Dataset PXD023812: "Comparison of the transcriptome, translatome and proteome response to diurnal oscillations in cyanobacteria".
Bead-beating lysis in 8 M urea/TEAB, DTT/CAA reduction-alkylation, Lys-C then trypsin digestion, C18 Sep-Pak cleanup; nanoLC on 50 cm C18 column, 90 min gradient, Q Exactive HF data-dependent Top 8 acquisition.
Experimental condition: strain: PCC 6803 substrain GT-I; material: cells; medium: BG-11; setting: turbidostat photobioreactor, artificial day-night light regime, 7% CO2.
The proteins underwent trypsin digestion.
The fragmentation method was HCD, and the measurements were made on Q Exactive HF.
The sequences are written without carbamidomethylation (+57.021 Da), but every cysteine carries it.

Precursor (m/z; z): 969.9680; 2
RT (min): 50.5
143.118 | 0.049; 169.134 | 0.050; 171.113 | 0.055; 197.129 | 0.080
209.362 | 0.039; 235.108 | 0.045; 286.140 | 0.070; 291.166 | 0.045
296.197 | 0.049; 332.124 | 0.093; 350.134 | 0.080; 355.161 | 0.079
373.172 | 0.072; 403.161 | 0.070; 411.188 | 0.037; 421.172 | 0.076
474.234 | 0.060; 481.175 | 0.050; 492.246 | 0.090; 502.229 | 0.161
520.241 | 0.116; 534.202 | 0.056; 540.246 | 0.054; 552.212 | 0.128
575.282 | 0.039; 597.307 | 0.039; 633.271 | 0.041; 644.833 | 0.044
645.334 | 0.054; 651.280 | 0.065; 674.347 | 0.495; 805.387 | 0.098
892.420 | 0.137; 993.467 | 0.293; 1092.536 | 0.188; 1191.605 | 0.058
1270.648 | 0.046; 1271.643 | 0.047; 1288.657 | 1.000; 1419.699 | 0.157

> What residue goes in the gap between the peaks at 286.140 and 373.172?
For a gap of 87.032, the match is serine (S), with residue mass 87.032.

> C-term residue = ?
Lysine, written K.

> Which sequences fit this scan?
AVDSFMPVVTSMPNTAGSK, 99%

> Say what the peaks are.
y3 291.166; y7 674.347; y8 805.387; y9 892.420; y10 993.467; y11 1092.536; y12 1191.605; y13 1288.657; y13^2 644.833; y14 1419.699; b2 171.113; b3 286.140; b4 373.172; b5 520.241; b6 651.280; y13-H2O 1270.648; b4-H2O 355.161; b5-H2O 502.229; b6-H2O 633.271; a2 143.118; a5 492.246; internal PV-CO 169.134; internal PV 197.129; internal SF 235.108; internal PVV 296.197; internal DSF-H2O 332.124; internal DSF 350.134; internal DSFM 481.175; y13^2 iso1 645.334; y13-H2O iso1 1271.643

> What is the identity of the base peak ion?
That peak, m/z 1288.657, is y13: the last 13 residues (PVVTSMPNTAGSK), charge 1+.

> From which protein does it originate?
Slr1597 protein (slr1597, P72976), residues 263 to 281.

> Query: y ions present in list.
y3, y7, y8, y9, y10, y11, y12, y13 and y14.